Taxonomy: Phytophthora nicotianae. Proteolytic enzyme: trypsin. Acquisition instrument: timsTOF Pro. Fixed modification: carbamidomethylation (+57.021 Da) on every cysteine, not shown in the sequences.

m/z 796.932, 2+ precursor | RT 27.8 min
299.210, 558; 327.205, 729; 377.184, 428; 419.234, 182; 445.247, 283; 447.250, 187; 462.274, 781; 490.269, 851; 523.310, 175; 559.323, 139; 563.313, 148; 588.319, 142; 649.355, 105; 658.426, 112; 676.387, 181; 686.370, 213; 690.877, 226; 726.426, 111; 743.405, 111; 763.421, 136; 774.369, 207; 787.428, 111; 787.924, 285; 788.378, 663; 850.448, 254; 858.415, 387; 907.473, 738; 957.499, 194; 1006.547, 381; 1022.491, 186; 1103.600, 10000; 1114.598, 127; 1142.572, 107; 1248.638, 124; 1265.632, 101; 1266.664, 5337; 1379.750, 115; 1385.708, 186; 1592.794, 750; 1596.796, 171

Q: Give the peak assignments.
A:
563.31: y5+
676.39: y6+
763.42: y7+
850.45: y8+
907.47: y9+
1006.55: y10+
1103.60: y11+
1266.66: y12+
1379.75: y13+
327.21: b4+
490.27: b5+
743.41: b8+
1248.64: y12-H2O+
299.21: a4+
462.27: a5+
787.92: parent-H2O++
419.23: internal-AAIY
445.25: internal-AIYP

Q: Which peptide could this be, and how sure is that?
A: AAAIYPVGSSITTDVK (firm, 99%)